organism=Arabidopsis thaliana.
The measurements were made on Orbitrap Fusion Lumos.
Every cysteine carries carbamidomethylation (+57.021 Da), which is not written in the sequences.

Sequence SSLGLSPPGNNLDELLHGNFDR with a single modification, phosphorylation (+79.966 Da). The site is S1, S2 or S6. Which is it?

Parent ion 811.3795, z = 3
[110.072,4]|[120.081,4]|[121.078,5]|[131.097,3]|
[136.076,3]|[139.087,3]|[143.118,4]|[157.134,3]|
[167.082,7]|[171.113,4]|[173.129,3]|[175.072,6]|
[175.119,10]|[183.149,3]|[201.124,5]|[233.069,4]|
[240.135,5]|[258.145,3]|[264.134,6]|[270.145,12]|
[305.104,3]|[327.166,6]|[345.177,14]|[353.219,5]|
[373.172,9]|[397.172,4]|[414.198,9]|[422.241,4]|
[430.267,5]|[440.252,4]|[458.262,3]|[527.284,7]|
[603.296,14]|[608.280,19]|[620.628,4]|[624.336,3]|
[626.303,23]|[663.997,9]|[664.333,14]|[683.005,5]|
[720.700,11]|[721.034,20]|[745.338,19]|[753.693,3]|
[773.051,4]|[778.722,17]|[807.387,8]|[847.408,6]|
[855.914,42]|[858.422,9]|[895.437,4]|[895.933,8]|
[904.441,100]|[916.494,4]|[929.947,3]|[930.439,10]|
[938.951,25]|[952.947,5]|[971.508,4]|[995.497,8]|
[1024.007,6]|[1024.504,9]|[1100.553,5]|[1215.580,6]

The residue carrying it is S6: SSLGLS[+79.9663]PPGNNLDELLHGNFDR. The modification must be on S6, not on S2, to fit b2+ at 175.072, b4+ at 345.177 and b5+ at 458.262. It is S6, and not S1, that fits b2+ at 175.072, b4+ at 345.177 and b5+ at 458.262.

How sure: 0.99
Fragment matches:
175.119  y1+
608.280  y5+
745.338  y6+
373.172  y6++
858.422  y7+
971.508  y8+
1100.553  y9+
1215.580  y10+
807.387  y14++
855.914  y15++
904.441  y16++
175.072  b2+
345.177  b4+
458.262  b5+
847.408  y15-NH3++
895.437  y16-H2O++
895.933  y16-NH3++
938.951  y17-H3PO4++
995.497  y18-H3PO4++
1024.007  y19-H3PO4++
270.145  b3-H2O+
327.166  b4-H2O+
440.252  b5-H2O+
527.284  b6-H3PO4+
624.336  b7-H3PO4+
430.267  a5+
778.722  precursor-H3PO4+++
143.118  internal LG-CO
171.113  internal LG
173.129  internal SL-CO
201.124  internal SL
240.135  internal SLG-H2O
258.145  internal SLG
110.072  imm H
120.081  imm F
1024.504  y19-H3PO4++ 13C